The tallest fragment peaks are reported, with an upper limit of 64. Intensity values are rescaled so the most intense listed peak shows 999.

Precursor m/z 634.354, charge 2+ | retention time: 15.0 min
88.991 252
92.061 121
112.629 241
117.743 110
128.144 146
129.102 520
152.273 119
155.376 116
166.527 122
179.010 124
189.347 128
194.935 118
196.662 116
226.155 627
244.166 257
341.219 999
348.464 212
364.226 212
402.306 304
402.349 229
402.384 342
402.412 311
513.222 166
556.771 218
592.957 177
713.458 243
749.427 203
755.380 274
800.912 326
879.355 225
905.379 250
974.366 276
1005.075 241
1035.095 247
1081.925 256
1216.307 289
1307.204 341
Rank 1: KAANKVDEAPPK
Reliability: very likely
Close rivals: none found
Modifications: none; Bonds covered: 3 of 11; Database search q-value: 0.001; Measured neutral mass: 1266.693 Da
Peak labels: 244.17 -> y2; 341.22 -> y3; 755.38 -> y7; 129.10 -> y1-H2O; 226.16 -> y2-H2O

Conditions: Species sampled: Schistosoma mansoni. Experimental condition: material: esophageal fragment; time: adult, 45 days after mouse infection. Cleaved with trypsin.